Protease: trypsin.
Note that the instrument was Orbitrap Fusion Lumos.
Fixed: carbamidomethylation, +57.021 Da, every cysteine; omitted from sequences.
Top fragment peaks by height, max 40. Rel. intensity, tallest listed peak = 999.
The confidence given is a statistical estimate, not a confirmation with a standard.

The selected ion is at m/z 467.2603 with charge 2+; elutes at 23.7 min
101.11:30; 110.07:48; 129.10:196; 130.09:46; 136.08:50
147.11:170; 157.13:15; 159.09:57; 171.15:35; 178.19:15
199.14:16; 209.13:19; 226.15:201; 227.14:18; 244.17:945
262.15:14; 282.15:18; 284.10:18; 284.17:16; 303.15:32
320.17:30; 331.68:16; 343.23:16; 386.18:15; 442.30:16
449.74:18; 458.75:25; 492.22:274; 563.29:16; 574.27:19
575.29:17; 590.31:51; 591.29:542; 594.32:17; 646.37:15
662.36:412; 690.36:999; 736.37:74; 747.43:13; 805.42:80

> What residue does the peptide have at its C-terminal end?
That is lysine (K).

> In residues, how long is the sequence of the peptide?
8 residues in total.

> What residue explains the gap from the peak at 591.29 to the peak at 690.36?
The gap comes to 99.07. The residue that fits is valine (V), residue mass 99.07.

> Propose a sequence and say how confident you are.
YRGDVVPK
Chance of being right: 99%
Competing matches: -

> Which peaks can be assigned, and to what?
  101.11 Imm-K
  129.10 y1-18
  130.09 y1-17
  136.08 Imm-Y
  147.11 y1
  171.15 int VV-28
  199.14 int VV
  226.15 y2-18
  227.14 y2-17
  244.17 y2
  303.15 b2-17
  320.17 b2
  343.23 y3
  442.30 y4
  458.75 precursor-17^2
  492.22 b4
  563.29 a5
  591.29 b5
  662.36 a6
  690.36 b6